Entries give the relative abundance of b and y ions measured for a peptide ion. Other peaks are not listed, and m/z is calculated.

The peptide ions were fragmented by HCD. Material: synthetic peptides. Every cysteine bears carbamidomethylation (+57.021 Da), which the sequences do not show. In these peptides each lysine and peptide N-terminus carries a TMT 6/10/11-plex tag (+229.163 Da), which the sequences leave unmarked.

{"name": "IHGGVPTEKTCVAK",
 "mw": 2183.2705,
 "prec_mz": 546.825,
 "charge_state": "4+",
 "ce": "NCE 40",
 "mz": [594.356, 297.682, 746.434, 447.313, 269.171, 240.660, 376.276, 343.254, 546.381, 697.908, 693.424, 647.384, 480.313, 582.862, 706.412, 537.335, 546.973, 807.460, 347.216],
 "ab": [100.0, 85.0, 75.0, 70.0, 66.0, 60.0, 53.0, 46.0, 44.0, 42.0, 34.0, 28.0, 26.0, 25.0, 23.0, 22.0, 19.0, 17.0, 4.0],
 "label": ["b4", "b4++", "y9++", "y2", "b3++", "b2++", "y1", "b1", "y3", "y8++", "b5", "y7++", "b2", "y6++", "y4", "b3", "b11+++", "y5", "b5++"]}

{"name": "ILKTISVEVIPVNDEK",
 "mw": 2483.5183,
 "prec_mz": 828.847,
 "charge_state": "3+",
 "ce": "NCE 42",
 "mz": [557.884, 671.939, 343.254, 376.276, 505.318, 514.368, 930.509, 457.826, 607.418, 734.388, 456.338, 620.345, 407.302, 833.457, 813.596, 1114.760, 914.644, 1342.871, 1027.728, 721.473, 1213.828, 465.758, 1043.593],
 "ab": [100.0, 67.0, 55.0, 51.0, 45.0, 39.0, 38.0, 36.0, 32.0, 30.0, 18.0, 16.0, 15.0, 15.0, 14.0, 14.0, 12.0, 11.0, 9.0, 7.0, 6.0, 2.0, 2.0],
 "label": ["b6++", "b8++", "b1", "y1", "y2", "b5++", "y6", "b4++", "b7++", "y4", "b2", "y3", "b3++", "y5", "b3", "b6", "b4", "b8", "b5", "b9++", "b7", "y6++", "y7"]}

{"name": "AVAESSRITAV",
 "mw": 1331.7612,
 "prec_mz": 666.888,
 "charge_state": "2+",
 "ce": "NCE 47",
 "mz": [301.207, 400.276, 600.355, 471.313, 687.387, 189.123, 465.764, 774.419, 733.420, 933.500, 118.086, 1032.568, 559.356, 646.388, 862.463, 290.171, 572.830, 608.348],
 "ab": [100.0, 66.0, 59.0, 55.0, 25.0, 14.0, 14.0, 14.0, 12.0, 9.0, 8.0, 7.0, 5.0, 4.0, 4.0, 2.0, 2.0, 2.0],
 "label": ["b1", "b2", "b4", "b3", "b5", "y2", "b7++", "b6", "y7", "y9", "y1", "y10", "y5", "y6", "y8", "y3", "b9++", "b10++"]}

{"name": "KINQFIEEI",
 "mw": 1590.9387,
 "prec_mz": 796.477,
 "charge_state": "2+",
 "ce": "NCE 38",
 "mz": [545.345, 471.810, 666.408, 601.887, 730.929, 942.614, 1089.682, 587.428, 132.102, 814.555, 1202.766, 700.512, 390.187, 503.271, 1331.809],
 "ab": [100.0, 71.0, 47.0, 42.0, 19.0, 10.0, 10.0, 9.0, 6.0, 6.0, 3.0, 2.0, 1.0, 1.0, 1.0],
 "label": ["b5++", "b4++", "b7++", "b6++", "b8++", "b4", "b5", "b1", "y1", "b3", "b6", "b2", "y3", "y4", "b7"]}

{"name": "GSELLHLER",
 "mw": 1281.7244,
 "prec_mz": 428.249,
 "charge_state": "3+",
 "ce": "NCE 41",
 "mz": [503.266, 175.119, 417.246, 616.350, 374.224, 554.305, 277.656, 304.162, 667.389, 287.192, 729.434, 780.473],
 "ab": [100.0, 39.0, 33.0, 26.0, 24.0, 24.0, 16.0, 12.0, 7.0, 6.0, 4.0, 1.0],
 "label": ["b3", "y1", "y3", "b4", "b2", "y4", "y4++", "y2", "y5", "b1", "b5", "y6"]}

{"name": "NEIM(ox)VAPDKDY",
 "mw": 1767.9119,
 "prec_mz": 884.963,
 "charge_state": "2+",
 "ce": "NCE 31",
 "mz": [866.446, 654.366, 937.483, 473.256, 586.340, 794.426, 903.481, 832.444, 1036.551, 1115.560, 733.375, 344.213, 736.913, 1183.587, 1296.671, 1425.713],
 "ab": [100.0, 63.4, 61.0, 51.2, 43.9, 29.3, 29.3, 24.4, 24.4, 21.9, 19.5, 14.6, 9.8, 9.8, 7.3, 4.9],
 "label": ["y5", "y3", "y6", "b2", "b3", "b10++", "b6", "b5", "y7", "b8", "b4", "b1", "b9++", "y8", "y9", "y10"]}

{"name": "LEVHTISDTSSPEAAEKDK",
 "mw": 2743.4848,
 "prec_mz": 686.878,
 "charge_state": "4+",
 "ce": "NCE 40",
 "mz": [571.365, 472.297, 354.716, 673.390, 376.276, 405.240, 560.342, 708.424, 716.906, 760.422, 624.864, 343.254, 562.811, 911.975, 491.303, 524.824, 810.946, 1345.773, 424.784, 489.305, 809.472, 848.561, 1048.640, 1119.677, 246.155, 868.459, 977.603, 968.517, 461.782, 1124.615, 1248.720, 449.262, 507.284, 613.335, 884.452, 1432.805],
 "ab": [100.0, 76.0, 56.0, 51.0, 48.0, 44.0, 20.0, 19.0, 16.0, 14.0, 12.0, 11.0, 11.0, 10.0, 9.0, 9.0, 9.0, 8.0, 7.0, 6.0, 6.0, 5.0, 5.0, 5.0, 4.0, 4.0, 4.0, 3.0, 2.0, 2.0, 2.0, 1.0, 1.0, 1.0, 1.0, 1.0],
 "label": ["b3", "b2", "b4++", "y8++", "y1", "b5++", "y6++", "b4", "y9++", "y10++", "y7++", "b1", "b8++", "y13++", "y2", "y5++", "y11++", "y8", "y3++", "y4++", "b5", "y3", "y5", "y6", "y2++", "y12++", "y4", "y14++", "b6++", "b8", "y7", "y8+++", "y10+++", "b9++", "b15++", "y9"]}

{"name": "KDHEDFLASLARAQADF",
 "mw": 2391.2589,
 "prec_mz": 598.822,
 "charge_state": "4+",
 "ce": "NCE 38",
 "mz": [542.295, 166.086, 351.731, 615.830, 361.866, 672.372, 420.261, 484.782, 281.113, 778.384, 681.046, 707.890, 978.500, 410.889, 614.681, 751.406, 702.455, 1049.537, 294.218, 707.347, 891.468, 323.524, 587.428, 638.360, 704.725, 280.509, 448.583, 843.467],
 "ab": [100.0, 54.0, 52.0, 51.0, 36.0, 21.0, 12.0, 12.0, 10.0, 9.0, 8.0, 8.0, 8.0, 6.0, 5.0, 5.0, 4.0, 4.0, 3.0, 3.0, 3.0, 2.0, 2.0, 2.0, 2.0, 1.0, 1.0, 1.0],
 "label": ["b5++", "y1", "b2++", "b6++", "b5+++", "b7++", "b3++", "b4++", "y2", "y7", "b14+++", "b8++", "y9", "b6+++", "b12+++", "b9++", "b2", "y10", "b1++", "y6", "y8", "b4+++", "b1", "b13+++", "b15+++", "b3+++", "b7+++", "b11++"]}

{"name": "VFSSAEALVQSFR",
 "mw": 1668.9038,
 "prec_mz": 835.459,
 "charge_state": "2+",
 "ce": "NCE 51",
 "mz": [329.239, 175.119, 850.451, 650.371, 721.408, 476.307, 563.339, 921.488, 322.187, 409.219, 537.278, 820.468, 636.346, 749.430, 1034.572, 949.510, 1020.547, 1107.579],
 "ab": [100.0, 79.0, 63.0, 46.0, 46.0, 36.0, 28.0, 22.0, 17.0, 13.0, 7.0, 7.0, 5.0, 2.0, 2.0, 1.0, 1.0, 1.0],
 "label": ["b1", "y1", "b6", "b4", "b5", "b2", "b3", "b7", "y2", "y3", "y4", "y7", "y5", "y6", "b8", "y8", "y9", "y10"]}

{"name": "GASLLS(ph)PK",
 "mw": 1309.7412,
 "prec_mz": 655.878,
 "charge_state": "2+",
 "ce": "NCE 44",
 "mz": [376.276, 473.328, 445.261, 558.345, 358.229, 287.192, 671.429],
 "ab": [100.0, 100.0, 89.0, 69.0, 41.0, 34.0, 26.0],
 "label": ["y1", "y2", "b3", "b4", "b2", "b1", "b5"]}

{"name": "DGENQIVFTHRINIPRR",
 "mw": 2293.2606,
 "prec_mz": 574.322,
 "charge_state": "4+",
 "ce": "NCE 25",
 "mz": [704.918, 655.384, 773.363, 175.119, 531.261, 470.281, 581.849, 761.460, 645.304, 886.447, 437.258, 507.976, 402.219, 707.390, 428.273, 531.326, 585.311, 588.676, 985.515, 345.197, 547.297, 550.662, 623.006, 214.640, 388.235, 877.463],
 "ab": [100.0, 68.2, 45.5, 21.6, 21.6, 19.3, 18.2, 18.2, 17.0, 10.2, 9.1, 8.0, 5.7, 5.7, 4.5, 3.4, 3.4, 3.4, 3.4, 2.3, 2.3, 2.3, 2.3, 1.1, 1.1, 1.1],
 "label": ["y11++", "y10++", "b5", "y1", "b3", "y11+++", "y9++", "y12++", "b4", "b6", "y10+++", "y12+++", "b2", "b16+++", "y3", "y8++", "b13+++", "y14+++", "b7", "b1", "b12+++", "y13+++", "b14+++", "y3++", "y9+++", "b13++"]}

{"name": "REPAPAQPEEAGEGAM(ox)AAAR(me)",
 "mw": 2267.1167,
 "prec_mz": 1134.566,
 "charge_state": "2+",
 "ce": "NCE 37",
 "mz": [189.135, 386.271, 515.314, 979.552, 860.429, 683.404, 796.399, 402.246, 1334.690, 824.910, 1591.791, 1205.648, 331.209, 851.494, 260.172, 1004.983, 933.946, 667.849, 969.465, 934.441],
 "ab": [100.0, 57.0, 55.0, 48.0, 39.0, 28.0, 27.0, 26.0, 25.0, 23.0, 23.0, 21.0, 15.0, 14.0, 13.0, 13.0, 11.0, 8.0, 8.0, 7.0],
 "label": ["y1", "b1", "b2", "b7", "b15++", "b4", "b13++", "y4", "b10", "b14++", "b13", "b9", "y3", "b6", "y2", "b18++", "b16++", "b10++", "b17++", "y10"]}

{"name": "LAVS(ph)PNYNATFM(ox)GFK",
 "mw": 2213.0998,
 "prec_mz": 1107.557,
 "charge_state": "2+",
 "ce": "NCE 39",
 "mz": [414.291, 343.254, 376.276, 513.360, 580.366, 523.344, 727.401, 975.517, 874.469, 1046.554, 1160.597],
 "ab": [100.0, 82.0, 44.0, 35.0, 34.0, 13.0, 3.0, 2.0, 1.0, 1.0, 1.0],
 "label": ["b2", "b1", "y1", "b3", "y3", "y2", "y4", "y6", "y5", "y7", "y8"]}